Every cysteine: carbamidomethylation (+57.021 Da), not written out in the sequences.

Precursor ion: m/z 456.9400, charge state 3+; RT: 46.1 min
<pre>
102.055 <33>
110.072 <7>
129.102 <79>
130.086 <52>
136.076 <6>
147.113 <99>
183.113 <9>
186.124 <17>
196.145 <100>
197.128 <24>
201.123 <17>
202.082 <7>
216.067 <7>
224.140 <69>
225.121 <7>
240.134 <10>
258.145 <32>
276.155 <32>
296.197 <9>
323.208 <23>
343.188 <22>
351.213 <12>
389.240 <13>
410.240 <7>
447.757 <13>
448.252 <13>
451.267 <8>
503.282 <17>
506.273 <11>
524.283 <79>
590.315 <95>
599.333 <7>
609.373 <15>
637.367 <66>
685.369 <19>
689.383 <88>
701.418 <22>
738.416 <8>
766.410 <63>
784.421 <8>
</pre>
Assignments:
y1: 147.113
b2(2+): 129.102
y1-NH3: 130.086
immonium E: 102.055
b8(2+): 451.267
immonium H: 110.072
y5: 599.333
Interpretation: KKITGEIMHALK (confidence 90%)
Molecular formula: C61H109N17O16S
Theoretical neutral mass: 1367.7959 Da
Share of listed intensity explained: 23%
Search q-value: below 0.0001
Protein match: PDZ and LIM domain protein 7 (Pdlim7, Q3TJD7)
Organism: Mus musculus

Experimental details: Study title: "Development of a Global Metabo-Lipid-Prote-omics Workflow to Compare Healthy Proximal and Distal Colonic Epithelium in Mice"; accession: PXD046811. organism=Mus musculus. Conditions of this sample: genotype: wild type; health: healthy. Digestion of the proteins employed trypsin. Acquisition details: instrument Q Exactive HF-X, fragmentation HCD.